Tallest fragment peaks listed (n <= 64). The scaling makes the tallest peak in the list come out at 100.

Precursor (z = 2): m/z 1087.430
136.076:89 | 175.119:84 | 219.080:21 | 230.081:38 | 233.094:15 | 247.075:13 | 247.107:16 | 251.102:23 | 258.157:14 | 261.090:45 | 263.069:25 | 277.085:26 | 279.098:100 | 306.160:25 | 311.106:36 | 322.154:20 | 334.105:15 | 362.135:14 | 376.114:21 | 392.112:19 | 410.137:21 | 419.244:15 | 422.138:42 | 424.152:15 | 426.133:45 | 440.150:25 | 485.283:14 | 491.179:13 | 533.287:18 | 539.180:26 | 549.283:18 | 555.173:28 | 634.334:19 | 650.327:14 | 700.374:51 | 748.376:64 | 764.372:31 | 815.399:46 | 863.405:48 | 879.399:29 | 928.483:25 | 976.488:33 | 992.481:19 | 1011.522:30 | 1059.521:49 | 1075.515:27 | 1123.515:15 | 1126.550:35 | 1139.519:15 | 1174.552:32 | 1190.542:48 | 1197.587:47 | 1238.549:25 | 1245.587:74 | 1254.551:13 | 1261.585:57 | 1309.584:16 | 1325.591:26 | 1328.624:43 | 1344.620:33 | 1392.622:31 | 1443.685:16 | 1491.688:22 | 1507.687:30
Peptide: YDMEYM[Oxidation]ADM[Dioxidation]LDNTNLMR (prob. 85%); alternatively YDM[Oxidation]EYMADM[Dioxidation]LDNTNLMR (prob. 5%)
Positional isomers that this scan does not fully resolve.
Modifications: oxidation on M6 and dioxidation on M9; Chemical formula: C88H136N22O34S4; Theoretical neutral mass: 2172.8472 Da; Share of listed intensity explained: 38%; Precursor neutral mass: 2172.845 Da; Residues whose order the peaks leave open: Y1-D2, Y5-M6
Ion assignments (best match): 136.076 [imm(Y)], 175.119 [y1], 251.102 [a2], 261.090 [b2-H2O], 279.098 [b2], 306.160 [y2], 334.105 [int M[Oxidation]AD], 410.137 [b3], 419.244 [y3], 422.138 [int EYM[Oxidation]-H2O], 424.152 [int MEY], 440.150 [int EYM[Oxidation]], 533.287 [y4], 539.180 [b4], 634.334 [y5], 748.376 [y6], 863.405 [y7], 976.488 [y8], 1139.519 [y9], 1254.551 [y10], 1325.591 [y11]

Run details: The study's record names Spodoptera frugiperda and Trichoplusia ni. Sample conditions: strain: Sf21; material: cells; extract: tryptic peptides, high pH reversed-phase prefractionated; method: MaxQuant Andromeda peak list, HCD FTMS. For digestion, trypsin was used. Note that fragments of known charge are reported as if singly charged.